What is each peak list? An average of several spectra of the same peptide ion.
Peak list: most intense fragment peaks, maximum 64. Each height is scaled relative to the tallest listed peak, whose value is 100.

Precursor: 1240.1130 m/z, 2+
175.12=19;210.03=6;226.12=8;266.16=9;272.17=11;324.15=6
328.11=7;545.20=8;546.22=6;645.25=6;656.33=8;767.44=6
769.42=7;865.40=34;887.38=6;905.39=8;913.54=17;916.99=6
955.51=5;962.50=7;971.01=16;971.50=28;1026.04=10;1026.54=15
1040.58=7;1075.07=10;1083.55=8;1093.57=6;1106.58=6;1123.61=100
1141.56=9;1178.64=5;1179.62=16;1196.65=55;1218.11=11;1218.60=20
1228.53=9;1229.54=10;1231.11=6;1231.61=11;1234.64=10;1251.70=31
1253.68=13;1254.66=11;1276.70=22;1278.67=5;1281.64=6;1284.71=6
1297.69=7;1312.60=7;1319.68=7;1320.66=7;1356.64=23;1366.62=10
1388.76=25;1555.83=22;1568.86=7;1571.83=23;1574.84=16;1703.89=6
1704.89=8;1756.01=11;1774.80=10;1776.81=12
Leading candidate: TPDDSFLEWHKPASVLHNMVR
Assignment confidence: secure
Other candidates: none in contention
Elemental formula: C111H167N31O32S; Cleavages seen: 11 of 20; Taxon: Escherichia coli
Matched peaks:
175.12 y1
656.33 y5
769.42 y6
955.51 y8
1123.61 y10
1251.70 y11
1388.76 y12
1574.84 y13
1703.89 y14
1026.04 y17²⁺
1083.55 y18²⁺
905.39 b8
1228.53 b10
1106.58 y10-NH3
645.25 b6-H2O
887.38 b8-H2O
1231.11 prec-H2O²⁺
1231.61 prec-NH3²⁺
266.16 int. HK
324.15 int. WH
328.11 int. PDD
1026.54 y17²⁺ isotope
1229.54 b10 isotope
1704.89 y14 isotope

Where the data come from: Species: Escherichia coli. Fragmentation by HCD.